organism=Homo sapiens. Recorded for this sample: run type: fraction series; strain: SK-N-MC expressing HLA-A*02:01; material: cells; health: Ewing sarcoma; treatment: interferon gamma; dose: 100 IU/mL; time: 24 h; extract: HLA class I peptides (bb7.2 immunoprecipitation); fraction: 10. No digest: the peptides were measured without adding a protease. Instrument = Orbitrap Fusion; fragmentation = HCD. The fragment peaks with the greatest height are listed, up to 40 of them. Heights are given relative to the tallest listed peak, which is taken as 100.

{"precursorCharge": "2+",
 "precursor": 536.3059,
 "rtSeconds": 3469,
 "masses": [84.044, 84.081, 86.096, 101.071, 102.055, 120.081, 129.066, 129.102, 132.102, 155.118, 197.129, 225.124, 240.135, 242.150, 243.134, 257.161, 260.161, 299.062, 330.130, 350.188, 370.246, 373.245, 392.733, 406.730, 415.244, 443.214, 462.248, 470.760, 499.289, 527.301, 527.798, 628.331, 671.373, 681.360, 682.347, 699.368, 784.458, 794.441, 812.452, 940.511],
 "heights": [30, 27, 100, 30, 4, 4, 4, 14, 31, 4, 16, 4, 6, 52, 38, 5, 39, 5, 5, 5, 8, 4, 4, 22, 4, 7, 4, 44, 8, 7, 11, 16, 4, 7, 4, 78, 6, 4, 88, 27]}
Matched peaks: {"132.102": "y(1)", "260.161": "y(2)", "373.245": "y(3)", "257.161": "b(2)", "370.246": "b(3)", "499.289": "b(4)", "628.331": "b(5)", "699.368": "b(6)", "350.188": "b(6)²⁺", "812.452": "b(7)", "406.730": "b(7)²⁺", "940.511": "b(8)", "470.760": "b(8)²⁺", "242.150": "y(2)-H2O", "243.134": "y(2)-NH3", "240.135": "b(2)-NH3", "681.360": "b(6)-H2O", "682.347": "b(6)-NH3", "794.441": "b(7)-H2O", "462.248": "b(8)-NH3²⁺", "671.373": "a(6)", "784.458": "a(7)", "527.301": "p-H2O²⁺", "527.798": "p-NH3²⁺", "330.130": "int EEA", "443.214": "int LEEA", "84.044": "Imm-E-H2O", "84.081": "Imm-K-NH3", "86.096": "Imm-L/I", "101.071": "Imm-Q", "102.055": "Imm-E"}
Assignment: KQLEEAIQL [high, 99%]
Molecular formula: C47H82N12O16; Precursor error: +0.1 ppm; Matched intensity: 92%; Backbone bonds with an ion: 7 of 8; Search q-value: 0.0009; Neutral mass: 1070.597 Da